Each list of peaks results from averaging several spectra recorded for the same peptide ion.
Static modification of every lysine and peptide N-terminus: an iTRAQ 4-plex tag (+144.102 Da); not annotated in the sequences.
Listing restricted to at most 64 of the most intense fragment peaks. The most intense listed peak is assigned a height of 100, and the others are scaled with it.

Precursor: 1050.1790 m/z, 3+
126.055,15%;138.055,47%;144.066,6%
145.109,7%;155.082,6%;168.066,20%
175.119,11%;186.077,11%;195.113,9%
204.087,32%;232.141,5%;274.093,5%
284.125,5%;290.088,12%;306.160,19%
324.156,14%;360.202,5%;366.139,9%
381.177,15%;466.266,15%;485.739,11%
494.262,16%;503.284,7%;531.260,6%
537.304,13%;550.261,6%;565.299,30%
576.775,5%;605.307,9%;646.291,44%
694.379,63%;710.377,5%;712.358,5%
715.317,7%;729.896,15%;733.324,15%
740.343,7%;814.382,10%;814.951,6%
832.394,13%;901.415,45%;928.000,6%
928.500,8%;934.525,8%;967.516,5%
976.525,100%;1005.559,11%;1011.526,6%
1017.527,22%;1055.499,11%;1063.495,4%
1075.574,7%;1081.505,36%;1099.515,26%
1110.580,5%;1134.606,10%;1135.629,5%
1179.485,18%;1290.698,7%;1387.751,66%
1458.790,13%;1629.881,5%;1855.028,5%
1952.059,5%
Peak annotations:
* 145.109 = whole tag
* 155.082 = internal-PG
* 175.119 = y1
* 195.113 = internal-PP
* 232.141 = b1
* 284.125 = internal-PEG
* 306.160 = y2
* 324.156 = internal-PPE
* 360.202 = b2
* 381.177 = internal-PPEG
* 494.262 = internal-PPEGL
* 503.284 = y8++
* 531.260 = b5
* 565.299 = internal-PPEGLA
* 605.307 = y5
* 646.291 = b6
* 694.379 = y12++
* 715.317 = b7-H2O
* 729.896 = y13++
* 733.324 = b7
* 814.382 = b8-H2O
* 814.951 = y15++
* 832.394 = b8
* 901.415 = b9-H3PO4
* 928.000 = y17++
* 928.500 = y17++ 13C
* 934.525 = y7
* 967.516 = y18-H2O++
* 976.525 = y18++
* 1005.559 = y8
* 1017.527 = p-H3PO4+++
* 1075.574 = y20++
* 1099.515 = b11-H3PO4
* 1134.606 = y9
* 1179.485 = b11-H2O
* 1290.698 = y11
* 1387.751 = y12
* 1458.790 = y13
* 1952.059 = y18
ID: SQGGGDSVS(+79.97)PTPPEGLAPGVEAGKGLEMR
Probability correct: 98%
Modifications: phosphorylation on S9; Chemical formula: C124[13C]6H215N36[15N]2O48PS; Monoisotopic mass: 3147.5151 Da; Intensity explained: 70%; Protein's organism: Mus musculus; Residues the ladder does not order: P10-T11, P13-E14, G15-L16, G19-V20, G23-K24, G25-E27

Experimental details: Organism of origin: Mus musculus. Fragmentation was carried out by HCD.